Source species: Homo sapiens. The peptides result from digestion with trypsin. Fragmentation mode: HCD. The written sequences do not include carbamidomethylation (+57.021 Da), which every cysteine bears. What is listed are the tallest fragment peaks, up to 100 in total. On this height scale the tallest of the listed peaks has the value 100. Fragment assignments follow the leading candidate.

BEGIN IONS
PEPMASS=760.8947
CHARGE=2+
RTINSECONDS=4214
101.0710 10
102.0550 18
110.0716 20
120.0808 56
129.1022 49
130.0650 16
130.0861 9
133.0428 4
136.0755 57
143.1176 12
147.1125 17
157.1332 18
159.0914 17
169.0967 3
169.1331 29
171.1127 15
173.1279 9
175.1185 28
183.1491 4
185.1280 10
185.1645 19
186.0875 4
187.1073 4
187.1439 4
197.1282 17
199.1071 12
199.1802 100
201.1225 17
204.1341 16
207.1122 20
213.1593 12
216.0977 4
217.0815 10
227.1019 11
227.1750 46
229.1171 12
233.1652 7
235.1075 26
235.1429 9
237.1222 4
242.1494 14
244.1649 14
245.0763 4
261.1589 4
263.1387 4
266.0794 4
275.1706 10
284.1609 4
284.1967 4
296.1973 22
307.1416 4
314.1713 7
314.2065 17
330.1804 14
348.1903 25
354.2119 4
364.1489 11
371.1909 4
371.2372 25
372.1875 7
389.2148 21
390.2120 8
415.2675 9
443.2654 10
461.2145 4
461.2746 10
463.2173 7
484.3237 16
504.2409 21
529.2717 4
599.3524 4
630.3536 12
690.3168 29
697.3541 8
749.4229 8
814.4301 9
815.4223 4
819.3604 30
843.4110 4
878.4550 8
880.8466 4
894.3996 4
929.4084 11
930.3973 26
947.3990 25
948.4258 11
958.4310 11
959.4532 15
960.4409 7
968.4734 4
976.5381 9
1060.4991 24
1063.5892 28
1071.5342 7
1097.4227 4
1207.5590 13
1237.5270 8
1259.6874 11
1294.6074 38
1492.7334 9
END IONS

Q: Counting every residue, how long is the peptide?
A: The peptide is 13 residues long.

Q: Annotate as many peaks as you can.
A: a2 at 199.1802, imm. F at 120.0808, y1-H2O at 129.1022, b2 at 227.1750, y11 at 1294.6074, y7 at 819.3604, y6 at 690.3168, y8-NH3 at 930.3973, int LSF at 348.1903, y9 at 1060.4991, b3-H2O at 296.1973, y4 at 389.2148, y5 at 504.2409, imm. E at 102.0550, imm. W at 159.0914, b3 at 314.2065, y1 at 147.1125, y2 at 204.1341, int LSF-H2O at 330.1804, y10 at 1207.5590, y8-H2O at 929.4084, imm. Q at 101.0710, b4 at 461.2746, b4-H2O at 443.2654, y3 at 275.1706, y1-NH3 at 130.0861, b7-NH3 at 814.4301, y4-NH3 at 372.1875, int LQE at 371.1909, y2-NH3 at 187.1073

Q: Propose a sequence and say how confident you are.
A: LLSFLQEWDNAGK, probability 0.99

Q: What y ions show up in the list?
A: y1, y2, y3, y4, y5, y6, y7, y9, y10 and y11.